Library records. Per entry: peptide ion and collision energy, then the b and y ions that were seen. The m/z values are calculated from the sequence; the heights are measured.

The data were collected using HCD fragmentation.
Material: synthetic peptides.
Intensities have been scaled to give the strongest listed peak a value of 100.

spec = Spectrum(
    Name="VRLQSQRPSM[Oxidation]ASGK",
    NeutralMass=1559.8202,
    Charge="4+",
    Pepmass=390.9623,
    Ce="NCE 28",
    masses=np.array([147.113, 185.134, 204.134, 249.163, 256.177, 291.166, 292.679, 347.165, 362.203, 369.261, 425.216, 434.759, 487.925, 489.245, 497.319, 526.802, 532.761, 584.352, 596.791, 600.319, 635.838, 693.324]),
    heights=np.array([26, 4, 47, 8, 52, 68, 5, 5, 83, 27, 32, 16, 50, 41, 33, 70, 100, 7, 6, 19, 6, 10]),
    label=["y1", "b3^2+", "y2", "b4^2+", "b2", "y3", "b5^2+", "y7^2+", "y4", "b3", "y8^2+", "b7^2+", "y13^3+", "y9^2+", "b4", "b9^2+", "y10^2+", "b5", "y11^2+", "b10^2+", "b11^2+", "y7"]
)

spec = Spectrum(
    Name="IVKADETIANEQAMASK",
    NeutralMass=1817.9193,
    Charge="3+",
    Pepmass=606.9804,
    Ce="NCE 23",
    masses=np.array([147.113, 213.160, 234.145, 305.182, 379.208, 435.750, 436.222, 439.705, 471.269, 475.224, 507.260, 592.812, 635.318, 656.361, 656.841, 692.359, 757.409, 764.361, 793.398, 803.891, 870.493, 878.404, 941.530, 949.441, 1062.525]),
    heights=np.array([17, 15, 29, 28, 8, 33, 16, 16, 22, 34, 46, 30, 54, 6, 6, 8, 100, 43, 6, 21, 50, 93, 20, 75, 5]),
    label=["y1", "b2", "y2", "y3", "b7^2+", "b8^2+", "y4", "y8^2+", "b9^2+", "y9^2+", "y5", "b11^2+", "y6", "b6", "b12^2+", "b13^2+", "b7", "y7", "b15^2+", "y15^2+", "b8", "y8", "b9", "y9", "y10"]
)

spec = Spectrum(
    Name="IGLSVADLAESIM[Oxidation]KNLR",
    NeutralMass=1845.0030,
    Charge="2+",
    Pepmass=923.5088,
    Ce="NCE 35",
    masses=np.array([171.113, 175.119, 284.197, 288.203, 371.229, 402.246, 470.297, 503.771, 530.341, 539.290, 541.334, 595.832, 653.345, 656.361, 677.376, 688.864, 738.398, 769.445, 781.914, 790.460, 838.456, 840.483, 866.967, 877.492, 969.525, 1006.535, 1056.557, 1077.572, 1190.656, 1305.683, 1316.677, 1376.720, 1475.789, 1558.815, 1562.821]),
    heights=np.array([40, 25, 34, 12, 48, 31, 9, 3, 31, 20, 8, 13, 15, 39, 27, 28, 19, 6, 36, 17, 17, 6, 16, 61, 6, 72, 3, 100, 54, 76, 2, 99, 20, 2, 14]),
    label=["b2", "y1", "b3", "y2", "b4", "y3", "b5", "y8^2+", "y4", "y9^2+", "b6", "y10^2+", "y11^2+", "b7", "y5", "y12^2+", "y13^2+", "b8", "y14^2+", "y6", "y15^2+", "b9", "y16^2+", "y7", "b10", "y8", "b11", "y9", "y10", "y11", "b13", "y12", "y13", "b15", "y14"]
)

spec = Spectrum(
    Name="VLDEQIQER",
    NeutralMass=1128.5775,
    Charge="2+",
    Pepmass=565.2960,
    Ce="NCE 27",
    masses=np.array([175.119, 213.160, 304.162, 328.187, 337.185, 401.706, 432.220, 457.229, 459.220, 515.762, 545.304, 585.288, 673.363, 698.372, 802.405, 826.430, 917.432, 955.473, 1030.516]),
    heights=np.array([5, 33, 6, 11, 1, 1, 19, 3, 2, 10, 18, 4, 17, 2, 18, 1, 100, 1, 12]),
    label=["y1", "b2", "y2", "b3", "y5^2+", "y6^2+", "y3", "b4", "y7^2+", "y8^2+", "y4", "b5", "y5", "b6", "y6", "b7", "y7", "b8", "y8"]
)

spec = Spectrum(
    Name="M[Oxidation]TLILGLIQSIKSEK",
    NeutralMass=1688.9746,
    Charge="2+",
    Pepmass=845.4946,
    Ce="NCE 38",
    masses=np.array([147.113, 249.090, 276.155, 362.174, 363.187, 475.258, 491.282, 604.366, 645.364, 691.398, 758.448, 819.457, 932.541, 1045.625, 1102.647, 1215.731, 1328.815]),
    heights=np.array([8, 100, 2, 75, 20, 13, 24, 10, 2, 19, 2, 10, 16, 7, 39, 31, 12]),
    label=["y1", "b2", "y2", "b3", "y3", "b4", "y4", "y5", "b6", "y6", "b7", "y7", "y8", "y9", "y10", "y11", "y12"]
)